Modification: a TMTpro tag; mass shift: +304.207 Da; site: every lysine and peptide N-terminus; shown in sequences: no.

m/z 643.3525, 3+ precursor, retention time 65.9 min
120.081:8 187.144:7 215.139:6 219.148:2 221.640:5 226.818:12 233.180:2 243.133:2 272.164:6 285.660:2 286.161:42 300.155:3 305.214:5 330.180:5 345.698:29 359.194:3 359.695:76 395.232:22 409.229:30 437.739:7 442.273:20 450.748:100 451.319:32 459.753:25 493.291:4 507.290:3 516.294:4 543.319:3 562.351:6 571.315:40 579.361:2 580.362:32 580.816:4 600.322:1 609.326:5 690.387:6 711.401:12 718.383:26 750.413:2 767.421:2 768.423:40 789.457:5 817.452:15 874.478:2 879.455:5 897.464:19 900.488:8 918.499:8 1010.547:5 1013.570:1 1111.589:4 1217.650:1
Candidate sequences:
* HEFVTLEGMEK | very high
Modified residues: only the fixed ones | Molecular formula: C74[13C]14H140N16[15N]4O25S | Monoisotopic mass: 1927.0370 Da | Precursor mass error: -0.7 ppm | Intensity explained: 86% | Bonds covered: 10 of 10 | Precursor neutral mass: 1927.036 Da
Explained peaks:
- imm F, 120.081
- int. TL-CO, 187.144
- int. TL, 215.139
- b1 2+, 221.640
- int. LE, 243.133
- b2 2+, 286.161
- int. LEG, 300.155
- intact tag, 305.214
- b3 2+, 359.695
- b4 2+, 409.229
- b1, 442.273
- b5-H2O 2+, 450.748
- y1, 451.319
- b5 2+, 459.753
- b6-H2O 2+, 507.290
- b6 2+, 516.294
- a2, 543.319
- y2-H2O, 562.351
- b2, 571.315
- y2, 580.362
- b7 2+, 580.816
- b8-H2O 2+, 600.322
- b8 2+, 609.326
- a3, 690.387
- y3, 711.401
- b3, 718.383
- y4-H2O, 750.413
- y4, 768.423
- a4, 789.457
- b4, 817.452
- y5-H2O, 879.455
- y5, 897.464
- b5-H2O, 900.488
- b5, 918.499
- y6, 1010.547
- b6-H2O, 1013.570
- y7, 1111.589
- b8, 1217.650

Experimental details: Proteins were digested with trypsin. MS/MS acquired on Orbitrap Fusion Lumos.